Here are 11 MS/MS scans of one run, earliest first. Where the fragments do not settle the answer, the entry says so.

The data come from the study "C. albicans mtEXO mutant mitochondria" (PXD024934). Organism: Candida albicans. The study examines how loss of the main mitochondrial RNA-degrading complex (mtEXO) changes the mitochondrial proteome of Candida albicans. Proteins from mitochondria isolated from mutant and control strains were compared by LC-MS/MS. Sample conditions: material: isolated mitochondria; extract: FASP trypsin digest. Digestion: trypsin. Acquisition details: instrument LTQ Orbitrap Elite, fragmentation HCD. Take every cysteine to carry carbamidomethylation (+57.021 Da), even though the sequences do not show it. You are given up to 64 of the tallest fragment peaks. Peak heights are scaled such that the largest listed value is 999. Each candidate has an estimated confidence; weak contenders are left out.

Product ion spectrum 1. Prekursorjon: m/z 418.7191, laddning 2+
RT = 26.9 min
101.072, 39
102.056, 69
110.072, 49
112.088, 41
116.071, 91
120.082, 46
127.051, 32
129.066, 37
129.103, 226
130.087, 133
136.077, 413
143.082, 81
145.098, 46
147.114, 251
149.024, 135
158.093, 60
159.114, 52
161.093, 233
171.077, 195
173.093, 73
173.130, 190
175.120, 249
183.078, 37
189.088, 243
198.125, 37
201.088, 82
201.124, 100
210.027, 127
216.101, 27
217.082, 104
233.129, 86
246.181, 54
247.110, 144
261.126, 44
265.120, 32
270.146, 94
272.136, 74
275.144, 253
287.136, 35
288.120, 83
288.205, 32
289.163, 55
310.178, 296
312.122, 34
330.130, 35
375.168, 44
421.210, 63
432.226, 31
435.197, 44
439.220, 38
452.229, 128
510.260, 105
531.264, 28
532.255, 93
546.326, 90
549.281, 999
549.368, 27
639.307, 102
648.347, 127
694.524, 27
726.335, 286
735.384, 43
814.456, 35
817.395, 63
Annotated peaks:
112.088 Imm-R-NH3
136.077 Imm-Y
158.093 y1-NH3
161.093 a2
171.077 b2-H2O
175.120 y1
189.088 b2
233.129 internal-PY-CO
261.126 internal-PY
270.146 b3-H2O
272.136 y2-NH3
275.144 y4(2+)
289.163 y2
375.168 internal-PYN
435.197 y3-NH3
452.229 y3
532.255 y4-NH3
549.281 y4
648.347 y5
735.384 y6
Assignment: TSVPYNR
Estimated confidence: near certain
Theoretical neutral mass: 835.4188 Da

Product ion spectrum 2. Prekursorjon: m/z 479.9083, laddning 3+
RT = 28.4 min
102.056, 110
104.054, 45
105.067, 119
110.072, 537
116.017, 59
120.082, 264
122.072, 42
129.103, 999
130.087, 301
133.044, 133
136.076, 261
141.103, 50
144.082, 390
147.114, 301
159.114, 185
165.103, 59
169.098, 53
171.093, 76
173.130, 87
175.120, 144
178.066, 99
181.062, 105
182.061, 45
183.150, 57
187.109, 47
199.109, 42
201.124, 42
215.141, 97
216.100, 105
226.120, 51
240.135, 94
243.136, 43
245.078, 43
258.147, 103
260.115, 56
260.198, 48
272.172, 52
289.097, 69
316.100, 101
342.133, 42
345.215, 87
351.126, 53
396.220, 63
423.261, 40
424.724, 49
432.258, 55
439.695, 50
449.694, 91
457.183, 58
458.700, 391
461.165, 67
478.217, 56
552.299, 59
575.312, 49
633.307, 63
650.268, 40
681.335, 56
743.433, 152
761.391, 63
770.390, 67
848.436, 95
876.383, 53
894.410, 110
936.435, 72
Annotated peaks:
102.056 Imm-E
129.103 y1-H2O
130.087 y1-NH3
133.044 a1
136.076 Imm-Y
147.114 y1
260.198 y2
289.097 b2
396.220 y6-H2O(2+)
423.261 y3
552.299 y4
575.312 y9(2+)
Assignment: CQKPDEKEYLK
Estimated confidence: near certain
Theoretical neutral mass: 1436.6970 Da

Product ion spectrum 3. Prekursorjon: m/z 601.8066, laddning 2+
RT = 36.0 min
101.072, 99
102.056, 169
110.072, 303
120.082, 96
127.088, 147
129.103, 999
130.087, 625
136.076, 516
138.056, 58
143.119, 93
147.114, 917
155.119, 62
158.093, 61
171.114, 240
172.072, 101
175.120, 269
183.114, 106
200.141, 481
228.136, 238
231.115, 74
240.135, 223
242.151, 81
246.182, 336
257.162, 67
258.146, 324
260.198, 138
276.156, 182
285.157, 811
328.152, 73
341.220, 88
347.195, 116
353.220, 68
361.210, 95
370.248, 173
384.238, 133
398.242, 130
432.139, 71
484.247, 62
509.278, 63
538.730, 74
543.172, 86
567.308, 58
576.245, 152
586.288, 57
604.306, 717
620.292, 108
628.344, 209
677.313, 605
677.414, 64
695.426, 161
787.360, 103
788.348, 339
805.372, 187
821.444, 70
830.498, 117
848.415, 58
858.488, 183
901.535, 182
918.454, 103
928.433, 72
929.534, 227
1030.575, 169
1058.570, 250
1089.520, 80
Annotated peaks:
101.072 Imm-Q
129.103 y1-H2O
130.087 y1-NH3
143.119 a2
147.114 y1
171.114 b2
246.182 y2
257.162 a3
285.157 b3
361.210 y3
370.248 a4
398.242 b4
509.278 b5-NH3
620.292 y6
677.313 y7
787.360 y8-H2O
788.348 y8-NH3
805.372 y8
918.454 y9
1089.520 y11
Assignment: LGNLQGGSDDVK
Estimated confidence: near certain
Theoretical neutral mass: 1201.5939 Da

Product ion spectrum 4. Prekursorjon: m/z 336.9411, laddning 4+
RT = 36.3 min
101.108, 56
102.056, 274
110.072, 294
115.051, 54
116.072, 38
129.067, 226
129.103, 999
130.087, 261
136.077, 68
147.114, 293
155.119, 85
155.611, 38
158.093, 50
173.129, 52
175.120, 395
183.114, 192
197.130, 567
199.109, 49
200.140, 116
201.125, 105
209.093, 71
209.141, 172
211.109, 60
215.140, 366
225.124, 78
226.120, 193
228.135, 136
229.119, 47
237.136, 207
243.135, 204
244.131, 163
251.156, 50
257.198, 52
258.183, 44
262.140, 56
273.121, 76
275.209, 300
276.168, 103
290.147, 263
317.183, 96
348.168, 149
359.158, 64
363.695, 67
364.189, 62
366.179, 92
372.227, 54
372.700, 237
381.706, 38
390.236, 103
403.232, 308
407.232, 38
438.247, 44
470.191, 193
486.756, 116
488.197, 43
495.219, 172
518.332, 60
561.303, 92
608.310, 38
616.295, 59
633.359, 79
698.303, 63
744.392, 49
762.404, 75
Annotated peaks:
101.108 Imm-K
102.056 a1
129.103 y1-H2O
130.087 y1-NH3
147.114 y1
215.140 a2
225.124 b2-H2O
243.135 b2
251.156 y4-NH3(2+)
257.198 y2-H2O
258.183 y2-NH3
275.209 y2
317.183 y5(2+)
359.158 internal-DKD
372.227 y3-H2O
372.700 y6-H2O(2+)
381.706 y6(2+)
390.236 y3
438.247 y7(2+)
486.756 y8-NH3(2+)
518.332 y4
633.359 y5
744.392 y6-H2O
762.404 y6
Assignment: EIINLEDKDKK
Estimated confidence: near certain
Theoretical neutral mass: 1343.7296 Da
Likely interfering peptide: HVEELIDR/3 at m/z 337.52, with y1 175.120, b2 237.136, y2 290.147, b3 366.179, y3 403.232, b4 495.219, b5 608.310

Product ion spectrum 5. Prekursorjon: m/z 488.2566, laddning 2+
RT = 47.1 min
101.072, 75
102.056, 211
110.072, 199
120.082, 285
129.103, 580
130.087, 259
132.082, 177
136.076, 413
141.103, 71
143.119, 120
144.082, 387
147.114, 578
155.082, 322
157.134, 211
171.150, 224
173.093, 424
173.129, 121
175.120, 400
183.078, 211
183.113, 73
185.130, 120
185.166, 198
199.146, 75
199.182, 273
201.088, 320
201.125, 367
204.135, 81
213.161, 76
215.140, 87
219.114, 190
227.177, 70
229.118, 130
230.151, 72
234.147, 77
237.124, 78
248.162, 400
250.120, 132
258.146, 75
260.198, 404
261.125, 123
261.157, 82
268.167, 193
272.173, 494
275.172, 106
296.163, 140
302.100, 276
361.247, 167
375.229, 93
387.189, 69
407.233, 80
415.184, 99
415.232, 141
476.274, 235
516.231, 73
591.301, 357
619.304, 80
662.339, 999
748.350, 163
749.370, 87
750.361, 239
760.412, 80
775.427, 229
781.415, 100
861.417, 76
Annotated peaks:
102.056 a1
129.103 y1-H2O
130.087 y1-NH3
147.114 y1
173.093 a2
183.078 b2-H2O
201.088 b2
230.151 y2-H2O
248.162 y2
296.163 b3-H2O
302.100 internal-ADD
361.247 y3
415.184 internal-IADD
476.274 y4
591.301 y5
662.339 y6
775.427 y7
Assignment: EAIADDLTK
Estimated confidence: near certain
Theoretical neutral mass: 974.4920 Da

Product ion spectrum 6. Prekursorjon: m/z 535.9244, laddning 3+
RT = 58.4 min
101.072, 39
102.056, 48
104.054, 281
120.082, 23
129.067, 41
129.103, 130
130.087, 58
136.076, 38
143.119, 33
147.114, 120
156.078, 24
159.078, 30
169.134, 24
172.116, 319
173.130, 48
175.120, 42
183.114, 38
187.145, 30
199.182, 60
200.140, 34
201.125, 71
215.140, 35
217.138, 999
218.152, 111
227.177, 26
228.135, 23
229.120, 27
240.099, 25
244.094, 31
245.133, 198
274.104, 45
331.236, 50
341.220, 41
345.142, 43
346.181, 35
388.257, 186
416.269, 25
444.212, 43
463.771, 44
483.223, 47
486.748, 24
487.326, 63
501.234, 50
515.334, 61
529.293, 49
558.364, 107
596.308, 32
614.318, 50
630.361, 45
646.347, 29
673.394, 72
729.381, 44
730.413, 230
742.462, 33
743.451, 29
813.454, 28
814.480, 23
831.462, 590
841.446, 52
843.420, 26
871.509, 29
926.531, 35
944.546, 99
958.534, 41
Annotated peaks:
102.056 Imm-E
129.103 y1-H2O
130.087 y1-NH3
147.114 y1
201.125 a2
229.120 b2
331.236 y3
Assignment: LDDDDKETLDDAIK
Estimated confidence: toss-up

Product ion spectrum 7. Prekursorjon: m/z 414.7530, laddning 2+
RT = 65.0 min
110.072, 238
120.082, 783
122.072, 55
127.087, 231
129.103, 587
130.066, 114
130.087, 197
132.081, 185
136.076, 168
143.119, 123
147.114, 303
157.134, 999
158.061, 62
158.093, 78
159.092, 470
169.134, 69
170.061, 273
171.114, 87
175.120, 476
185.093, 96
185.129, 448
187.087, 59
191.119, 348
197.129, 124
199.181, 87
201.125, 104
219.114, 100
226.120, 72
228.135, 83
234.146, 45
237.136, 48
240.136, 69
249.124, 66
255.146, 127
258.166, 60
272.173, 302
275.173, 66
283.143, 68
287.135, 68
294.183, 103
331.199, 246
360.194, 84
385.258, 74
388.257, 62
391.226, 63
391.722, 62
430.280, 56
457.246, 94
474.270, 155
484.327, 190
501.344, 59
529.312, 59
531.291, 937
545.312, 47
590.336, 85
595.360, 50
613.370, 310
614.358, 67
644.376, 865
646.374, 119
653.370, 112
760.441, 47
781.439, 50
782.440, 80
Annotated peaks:
157.134 a2
158.093 y1-NH3
175.120 y1
185.129 b2
228.135 internal-LGG
287.135 y2-NH3
457.246 y4-NH3
474.270 y4
531.291 y5
644.376 y6
Assignment: ALLGGLER
Estimated confidence: near certain
Theoretical neutral mass: 827.4865 Da

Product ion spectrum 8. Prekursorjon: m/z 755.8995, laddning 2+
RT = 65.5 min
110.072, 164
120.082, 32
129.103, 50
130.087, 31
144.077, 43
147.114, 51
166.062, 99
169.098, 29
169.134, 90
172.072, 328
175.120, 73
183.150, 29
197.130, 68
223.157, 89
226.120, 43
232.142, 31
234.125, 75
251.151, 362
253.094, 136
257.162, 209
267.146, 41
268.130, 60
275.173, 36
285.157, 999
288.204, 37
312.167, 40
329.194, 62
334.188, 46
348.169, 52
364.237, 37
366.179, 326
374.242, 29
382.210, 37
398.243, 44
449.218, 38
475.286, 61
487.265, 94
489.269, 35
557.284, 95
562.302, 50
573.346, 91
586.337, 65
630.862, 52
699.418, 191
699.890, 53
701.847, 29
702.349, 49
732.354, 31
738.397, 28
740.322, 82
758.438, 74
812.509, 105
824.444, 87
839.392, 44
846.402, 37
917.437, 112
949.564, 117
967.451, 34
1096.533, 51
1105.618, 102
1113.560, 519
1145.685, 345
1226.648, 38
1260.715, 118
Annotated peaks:
129.103 y1-H2O
130.087 y1-NH3
144.077 a2
147.114 y1
169.134 internal-PV-CO
172.072 b2
197.130 internal-PV
257.162 a3
267.146 b3-H2O
268.130 b3-NH3
275.173 y2
285.157 b3
374.242 y3
382.210 internal-PVAN
398.243 b4
489.269 y4
557.284 y10(2+)
732.354 y6
846.402 y7
917.437 y8
1096.533 y10-NH3
1113.560 y10
1226.648 y11
Assignment: NGLIPVANNEDVQK
Estimated confidence: near certain
Theoretical neutral mass: 1509.7787 Da

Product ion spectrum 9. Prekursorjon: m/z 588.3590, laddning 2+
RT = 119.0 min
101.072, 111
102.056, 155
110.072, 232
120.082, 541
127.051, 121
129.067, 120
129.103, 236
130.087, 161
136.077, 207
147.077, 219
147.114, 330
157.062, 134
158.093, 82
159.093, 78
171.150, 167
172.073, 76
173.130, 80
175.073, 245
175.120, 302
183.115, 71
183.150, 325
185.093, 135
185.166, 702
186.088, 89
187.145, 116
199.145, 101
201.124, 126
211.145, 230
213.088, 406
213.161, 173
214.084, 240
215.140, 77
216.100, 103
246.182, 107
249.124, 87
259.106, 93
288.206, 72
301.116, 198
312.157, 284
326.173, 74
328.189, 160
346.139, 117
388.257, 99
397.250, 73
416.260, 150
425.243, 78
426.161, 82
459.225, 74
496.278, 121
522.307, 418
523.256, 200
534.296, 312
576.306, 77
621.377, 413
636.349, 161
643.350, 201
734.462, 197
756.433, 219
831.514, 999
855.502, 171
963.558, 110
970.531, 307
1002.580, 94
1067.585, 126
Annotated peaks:
101.072 Imm-Q
120.082 Imm-F
129.103 y1-H2O
130.087 y1-NH3
147.114 y1
185.166 a2
213.161 b2
328.189 b3
388.257 y3
416.260 y7-NH3(2+)
963.558 y8
Assignment: IVDLTFVLQK
Estimated confidence: very likely
Theoretical neutral mass: 1174.6962 Da
Likely interfering peptide: SSGNPLVSLFR/2 at m/z 588.83, with b2 175.073, y1 175.120, b4 346.139, y4 522.307, y5 621.377, y6 734.462, y7 831.514, y9 1002.580

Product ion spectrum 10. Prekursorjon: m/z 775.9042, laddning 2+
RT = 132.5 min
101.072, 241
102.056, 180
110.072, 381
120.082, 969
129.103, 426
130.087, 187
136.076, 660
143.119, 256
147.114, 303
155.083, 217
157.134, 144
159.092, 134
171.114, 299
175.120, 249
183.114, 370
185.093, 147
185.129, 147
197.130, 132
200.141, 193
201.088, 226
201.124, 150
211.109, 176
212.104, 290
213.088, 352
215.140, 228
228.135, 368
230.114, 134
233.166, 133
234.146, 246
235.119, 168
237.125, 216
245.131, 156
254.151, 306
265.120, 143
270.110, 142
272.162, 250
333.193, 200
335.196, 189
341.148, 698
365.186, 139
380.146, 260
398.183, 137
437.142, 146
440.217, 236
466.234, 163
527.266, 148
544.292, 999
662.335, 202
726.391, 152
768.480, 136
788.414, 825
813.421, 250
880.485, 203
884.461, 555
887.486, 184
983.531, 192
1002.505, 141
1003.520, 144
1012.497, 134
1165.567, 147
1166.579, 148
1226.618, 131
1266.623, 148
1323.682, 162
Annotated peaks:
101.072 Imm-Q
120.082 Imm-F
129.103 y1-H2O
130.087 y1-NH3
147.114 y1
200.141 a2
211.109 b2-NH3
228.135 b2
234.146 y2
335.196 y3
341.148 internal-PDQ
440.217 b4
466.234 y4
662.335 y12(2+)
726.391 y6
813.421 y7
884.461 y8
983.531 y9
1226.618 y11
1323.682 y12
Assignment: LNPDQVASFLMTSK
Estimated confidence: near certain
Theoretical neutral mass: 1549.7810 Da
Likely interfering peptide: LGITYDVPFPNWK/2 at m/z 775.41, with b2 171.114, y2 333.193, y4 544.292, y6 788.414, y7 887.486, y8 1002.505, y10 1266.623

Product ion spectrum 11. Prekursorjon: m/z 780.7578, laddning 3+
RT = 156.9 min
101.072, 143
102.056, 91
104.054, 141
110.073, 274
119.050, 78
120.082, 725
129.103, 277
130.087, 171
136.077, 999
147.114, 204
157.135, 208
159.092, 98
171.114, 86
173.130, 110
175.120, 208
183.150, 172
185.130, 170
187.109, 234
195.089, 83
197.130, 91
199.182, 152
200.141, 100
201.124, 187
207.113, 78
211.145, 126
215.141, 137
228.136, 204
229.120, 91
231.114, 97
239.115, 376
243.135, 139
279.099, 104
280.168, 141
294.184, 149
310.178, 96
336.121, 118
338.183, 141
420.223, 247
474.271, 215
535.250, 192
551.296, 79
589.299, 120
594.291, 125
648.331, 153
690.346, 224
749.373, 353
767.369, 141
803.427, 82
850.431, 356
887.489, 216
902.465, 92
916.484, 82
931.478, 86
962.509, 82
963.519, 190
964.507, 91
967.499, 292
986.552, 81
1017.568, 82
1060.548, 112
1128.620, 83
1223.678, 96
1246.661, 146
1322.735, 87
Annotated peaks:
102.056 Imm-E
110.073 Imm-H
136.077 Imm-Y
175.120 y1
187.109 a2
310.178 b3-H2O
420.223 y4
535.250 y5
594.291 b5
648.331 y6
749.373 y7
850.431 y8
963.519 y9
967.499 b8
1246.661 b11-H2O
Assignment: VDLEHPIYPLSILTTIDGTSR
Estimated confidence: very likely
Theoretical neutral mass: 2339.2373 Da